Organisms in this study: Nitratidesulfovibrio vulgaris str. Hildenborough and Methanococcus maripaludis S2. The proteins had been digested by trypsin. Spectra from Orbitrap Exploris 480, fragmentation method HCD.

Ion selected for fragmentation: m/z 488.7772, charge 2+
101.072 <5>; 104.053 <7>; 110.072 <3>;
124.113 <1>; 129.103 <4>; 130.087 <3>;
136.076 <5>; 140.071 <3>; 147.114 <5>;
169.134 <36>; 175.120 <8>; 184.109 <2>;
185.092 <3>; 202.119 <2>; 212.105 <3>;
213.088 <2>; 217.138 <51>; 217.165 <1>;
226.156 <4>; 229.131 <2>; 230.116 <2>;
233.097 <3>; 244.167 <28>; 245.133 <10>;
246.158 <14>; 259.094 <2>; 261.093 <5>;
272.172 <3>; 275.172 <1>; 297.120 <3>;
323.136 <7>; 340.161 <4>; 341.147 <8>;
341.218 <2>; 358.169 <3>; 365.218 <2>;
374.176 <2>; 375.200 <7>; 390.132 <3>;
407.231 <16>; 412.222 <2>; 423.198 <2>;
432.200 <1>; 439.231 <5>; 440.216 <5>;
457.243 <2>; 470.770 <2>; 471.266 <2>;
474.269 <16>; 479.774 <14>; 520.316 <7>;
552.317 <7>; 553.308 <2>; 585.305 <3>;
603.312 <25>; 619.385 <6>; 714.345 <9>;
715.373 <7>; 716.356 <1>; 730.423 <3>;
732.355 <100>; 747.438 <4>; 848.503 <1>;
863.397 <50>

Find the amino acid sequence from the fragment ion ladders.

A precursor at m/z 488.7772 with charge 2+ means a neutral mass of 975.540 Da.

y series (read from the C-terminus; start 19.018, water plus a proton):
y1 147.114: +128.096 = K
y2 244.167: +97.053 = P
y3 407.231: +163.064 = Y
y4 520.316: +113.085 = L/I
y5 619.385: +99.069 = V
y6 747.438: +128.053 = Q
From the last y ion to the whole peptide (MH+): 229.11 = a gap that could be Q + T

b ions: N-terminus first, starting mass one proton (1.007):
b2 230.116: +229.109 = a gap that could be Q + T
b4 457.243: +227.127 = a gap that could be A + R, or L/I + N, or Q + V

So far the sequence reads [229.109]QVLYPK, with masses in place of the unread parts. Each L may be isoleucine.

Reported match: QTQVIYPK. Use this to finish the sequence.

The gap of 229.109 is QT, calculated 229.106.
The peptide's calculated mass is 975.539 Da.

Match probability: 0.99
Ions assigned: 244.167 (y2) | 407.231 (y3) | 479.774 (p-H2O++) | 341.147 (b3-NH3) | 552.317 (b5-H2O) | 520.316 (y4) | 619.385 (y5) | 147.114 (y1) | 440.216 (b4-NH3) | 439.231 (b4-H2O) | 101.072 (a1) | 136.076 (imm Y) | 340.161 (b3-H2O) | 747.438 (y6) | 226.156 (y2-H2O) | 129.103 (y1-H2O) | 730.423 (y6-NH3) | 212.105 (b2-H2O) | 130.087 (y1-NH3) | 213.088 (b2-NH3) | 230.116 (b2) | 202.119 (a2) | 341.218 (int QVI) | 457.243 (b4)
Probably co-isolated: IMEEVEAR, 2+, precursor 488.74. Ions: 175.120 (y1) | 245.133 (b2) | 246.158 (y2) | 374.176 (b3) | 375.200 (y3) | 474.269 (y4) | 603.312 (y5) | 732.355 (y6) | 863.397 (y7)